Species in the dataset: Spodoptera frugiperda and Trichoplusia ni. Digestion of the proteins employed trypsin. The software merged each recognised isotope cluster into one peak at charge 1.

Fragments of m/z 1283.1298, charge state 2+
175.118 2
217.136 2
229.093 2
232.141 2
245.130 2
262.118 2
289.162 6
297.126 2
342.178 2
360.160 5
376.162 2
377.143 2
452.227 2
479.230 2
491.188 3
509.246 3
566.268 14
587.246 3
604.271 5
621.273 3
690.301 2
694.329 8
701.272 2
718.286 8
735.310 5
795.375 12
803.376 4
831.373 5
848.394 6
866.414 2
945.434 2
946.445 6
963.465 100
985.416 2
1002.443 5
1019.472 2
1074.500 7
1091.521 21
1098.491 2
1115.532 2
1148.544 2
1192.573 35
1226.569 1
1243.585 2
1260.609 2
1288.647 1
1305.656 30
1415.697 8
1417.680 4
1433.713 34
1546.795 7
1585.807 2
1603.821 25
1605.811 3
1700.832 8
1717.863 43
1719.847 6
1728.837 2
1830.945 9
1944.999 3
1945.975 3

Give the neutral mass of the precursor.
Neutral mass: 2564.245 Da; formula: (m/z − 1.00728) × 2.

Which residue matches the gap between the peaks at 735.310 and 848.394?
The distance between the peaks is 113.084, which fits the residue mass of leucine or isoleucine (L/I), 113.084.

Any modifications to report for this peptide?
No.

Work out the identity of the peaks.
y1 +R (175.118), y2 +G (232.141), y3 +G (289.162), y4 +Y (452.227), y5 +G (509.246), y6 +G (566.268), y7 +Q (694.329), y8 +T (795.375), y9 +A (866.414), y10 +P (963.465), y11 +Q (1091.521), y12 +T (1192.573), y13 +L (1305.656), y14 +Q (1433.713), y15 +L (1546.795), y16 +G (1603.821), y17 +N (1717.863), y18 +I (1830.945), y19 +N (1944.999), b2 +ML (245.130), b3 +D (360.160), b5 +FN (621.273), b6 +N (735.310), b7 +I (848.394), b9 +NG (1019.472), b11 +LQ (1260.609), y10-17 (946.445), y11-17 (1074.500), y13-17 (1288.647), y14-18 (1415.697), y16-18 (1585.807), y17-17 (1700.832), b6-17 (718.286), b7-17 (831.373), b9-17 (1002.443), b10-17 (1115.532), b11-17 (1243.585), a2 (217.136), int NN (229.093), int FN (262.118), int NNI (342.178), int FNN (376.162), int DFN (377.143), int DFNN (491.188)

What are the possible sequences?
{"MLDFNNINGLQLTQPATQGGYGGR": "99%"}